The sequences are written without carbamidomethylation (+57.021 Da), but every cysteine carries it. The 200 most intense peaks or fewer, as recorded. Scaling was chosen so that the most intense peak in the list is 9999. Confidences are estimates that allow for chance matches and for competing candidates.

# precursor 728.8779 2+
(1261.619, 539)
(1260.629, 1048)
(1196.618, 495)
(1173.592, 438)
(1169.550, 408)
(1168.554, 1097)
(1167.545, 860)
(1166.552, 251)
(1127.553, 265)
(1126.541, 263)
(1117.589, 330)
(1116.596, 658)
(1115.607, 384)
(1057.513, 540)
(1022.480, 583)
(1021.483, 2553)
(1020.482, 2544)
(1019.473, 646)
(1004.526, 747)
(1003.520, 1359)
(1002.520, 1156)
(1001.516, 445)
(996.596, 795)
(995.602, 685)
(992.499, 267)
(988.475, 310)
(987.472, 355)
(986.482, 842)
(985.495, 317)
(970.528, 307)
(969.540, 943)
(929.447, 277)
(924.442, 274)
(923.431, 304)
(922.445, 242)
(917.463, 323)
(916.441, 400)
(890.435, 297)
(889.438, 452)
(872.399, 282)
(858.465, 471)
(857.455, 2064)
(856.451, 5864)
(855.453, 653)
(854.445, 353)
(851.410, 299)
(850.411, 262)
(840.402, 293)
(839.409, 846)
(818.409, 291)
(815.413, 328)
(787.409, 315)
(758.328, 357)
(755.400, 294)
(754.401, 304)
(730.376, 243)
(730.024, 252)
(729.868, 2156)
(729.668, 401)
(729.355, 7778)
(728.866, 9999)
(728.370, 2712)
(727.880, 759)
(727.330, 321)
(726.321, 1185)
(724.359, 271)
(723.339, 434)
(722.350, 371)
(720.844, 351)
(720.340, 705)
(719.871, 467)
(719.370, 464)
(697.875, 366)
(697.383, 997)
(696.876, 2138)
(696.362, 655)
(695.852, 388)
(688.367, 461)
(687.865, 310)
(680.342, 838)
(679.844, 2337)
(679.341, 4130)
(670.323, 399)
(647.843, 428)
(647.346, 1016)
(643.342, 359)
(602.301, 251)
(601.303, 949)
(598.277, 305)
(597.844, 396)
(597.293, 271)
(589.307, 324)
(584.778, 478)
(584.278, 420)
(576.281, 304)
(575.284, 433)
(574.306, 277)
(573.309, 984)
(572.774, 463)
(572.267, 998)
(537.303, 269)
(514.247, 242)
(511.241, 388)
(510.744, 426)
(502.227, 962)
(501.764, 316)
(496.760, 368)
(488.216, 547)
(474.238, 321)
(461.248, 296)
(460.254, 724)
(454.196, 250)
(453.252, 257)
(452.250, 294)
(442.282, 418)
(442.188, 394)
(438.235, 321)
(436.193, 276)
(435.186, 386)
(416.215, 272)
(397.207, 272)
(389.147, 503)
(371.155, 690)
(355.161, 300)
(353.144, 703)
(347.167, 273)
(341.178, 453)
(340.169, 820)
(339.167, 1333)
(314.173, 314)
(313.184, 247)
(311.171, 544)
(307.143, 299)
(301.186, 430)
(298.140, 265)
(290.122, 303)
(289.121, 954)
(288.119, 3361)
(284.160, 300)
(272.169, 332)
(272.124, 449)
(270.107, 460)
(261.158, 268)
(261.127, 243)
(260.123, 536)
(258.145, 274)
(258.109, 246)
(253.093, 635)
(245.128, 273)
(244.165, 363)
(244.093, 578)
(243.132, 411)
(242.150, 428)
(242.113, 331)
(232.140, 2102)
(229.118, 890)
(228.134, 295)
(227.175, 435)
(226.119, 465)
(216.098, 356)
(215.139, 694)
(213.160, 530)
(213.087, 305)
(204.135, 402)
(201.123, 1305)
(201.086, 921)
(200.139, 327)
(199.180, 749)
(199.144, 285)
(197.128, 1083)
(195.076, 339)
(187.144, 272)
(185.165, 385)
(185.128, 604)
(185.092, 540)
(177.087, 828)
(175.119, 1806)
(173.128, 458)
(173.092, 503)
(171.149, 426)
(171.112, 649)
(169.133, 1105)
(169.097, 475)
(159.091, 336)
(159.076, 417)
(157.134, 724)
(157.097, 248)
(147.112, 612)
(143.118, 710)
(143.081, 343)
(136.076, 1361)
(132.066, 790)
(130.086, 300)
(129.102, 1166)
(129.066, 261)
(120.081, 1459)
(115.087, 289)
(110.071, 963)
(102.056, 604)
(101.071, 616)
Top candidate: VPSGM(ox)LPALDLDGR
Probability correct: 99%
Other possibilities: none found
Calculated monoisotopic mass: 1455.7392 Da | Precursor mass error: +1.4 ppm | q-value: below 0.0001 | Observed mass: 1455.741 Da | Order taken from the database: P7-A8
Peak identities: 169.133 [a2], 175.119 [y1], 197.128 [b2], 232.140 [y2], 242.113 [int. PSG], 284.160 [b3], 313.184 [a4], 341.178 [b4], 347.167 [y3], 389.147 [int. PSGM(ox)], 397.207 [int. PALD], 460.254 [y4], 488.216 [b5], 537.303 [b6-CH4SO], 573.309 [a6], 575.284 [y5], 601.303 [b6], 602.301 [b6 isotope], 647.346 [y13-CH4SO^2+], 647.843 [y13-CH4SO^2+ isotope], 679.341 [y13^2+], 679.844 [y13^2+ isotope], 680.342 [y13^2+ 2nd isotope], 688.367 [y6], 696.876 [precursor-CH4SO^2+], 697.383 [precursor-CH4SO^2+ isotope], 719.871 [precursor-H2O^2+], 856.451 [y8], 857.455 [y8 isotope], 858.465 [y8 2nd isotope], 969.540 [y9], 1173.592 [y11], 1196.618 [y12-CH4SO], 1260.629 [y12]

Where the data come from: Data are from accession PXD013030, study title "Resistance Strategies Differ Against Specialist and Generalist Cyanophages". Experimental condition: organism: Synechococcus; treatment: cyanophage infection. Proteolysis: trypsin. Measured on Q Exactive (HCD).